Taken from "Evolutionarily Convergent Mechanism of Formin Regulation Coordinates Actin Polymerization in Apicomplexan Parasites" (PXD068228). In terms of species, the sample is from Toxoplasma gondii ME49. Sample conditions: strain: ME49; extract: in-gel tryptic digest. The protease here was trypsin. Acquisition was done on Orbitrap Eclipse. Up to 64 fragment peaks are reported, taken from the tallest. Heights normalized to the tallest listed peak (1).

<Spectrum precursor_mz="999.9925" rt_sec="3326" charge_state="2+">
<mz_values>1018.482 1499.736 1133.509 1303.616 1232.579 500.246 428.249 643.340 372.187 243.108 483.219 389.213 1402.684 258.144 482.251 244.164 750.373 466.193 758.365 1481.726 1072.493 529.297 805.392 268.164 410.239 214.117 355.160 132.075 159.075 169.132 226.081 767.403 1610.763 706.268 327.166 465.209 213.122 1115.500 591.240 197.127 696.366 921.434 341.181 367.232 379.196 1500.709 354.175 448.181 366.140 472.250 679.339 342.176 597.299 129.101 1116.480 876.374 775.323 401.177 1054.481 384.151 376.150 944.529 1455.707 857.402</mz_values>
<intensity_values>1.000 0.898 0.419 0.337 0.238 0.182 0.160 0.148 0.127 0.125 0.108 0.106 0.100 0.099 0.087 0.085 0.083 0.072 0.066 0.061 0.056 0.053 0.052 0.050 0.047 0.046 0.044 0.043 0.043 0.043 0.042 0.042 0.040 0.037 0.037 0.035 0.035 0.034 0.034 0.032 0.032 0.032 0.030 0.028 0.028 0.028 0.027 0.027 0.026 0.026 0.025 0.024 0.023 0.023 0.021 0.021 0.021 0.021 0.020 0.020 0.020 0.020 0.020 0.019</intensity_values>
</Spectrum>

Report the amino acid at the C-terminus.
K = lysine.

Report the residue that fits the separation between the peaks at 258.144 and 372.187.
The step is 114.043; asparagine (N) has residue mass 114.043 and matches it.

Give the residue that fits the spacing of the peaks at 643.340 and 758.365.
Here the gap is 115.025, a match for aspartate (D) with its residue mass of 115.027.

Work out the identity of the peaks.
244.164: y2 +PK, 428.249: y4 +PS, 529.297: y5 +T, 643.340: y6 +N, 758.365: y7 +D, 921.434: y8 +Y, 1018.482: y9 +P, 1133.509: y10 +D, 1232.579: y11 +V, 1303.616: y12 +A, 1402.684: y13 +V, 1499.736: y14 +P, 750.373: y14^2, 159.075: b2 +TG, 258.144: b3 +V, 372.187: b4 +N, 500.246: b5 +Q, 597.299: b6 +P, 696.366: b7 +V, 767.403: b8 +A, 129.101: y1-H2O, 410.239: y4-H2O, 1115.500: y10-H2O, 1116.480: y10-NH3, 1481.726: y14-H2O, 1610.763: y15-NH3, 805.392: y15-H2O^2, 354.175: b4-H2O, 355.160: b4-NH3, 483.219: b5-NH3, 679.339: b7-NH3, 472.250: a5, 169.132: int. PV-CO, 197.127: int. PV, 214.117: int. VN, 243.108: int. NQ, 268.164: int. PVA, 342.176: int. VNQ, 367.232: int. PVAV, 376.150: int. DPY, 591.240: int. PYDNT

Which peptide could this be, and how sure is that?
TGVNQPVAVDPYDNTPSPK
P(correct): 0.99
Other contenders: n/a

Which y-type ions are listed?
y2, y4, y5, y6, y7, y8, y9, y10, y11, y12, y13 and y14.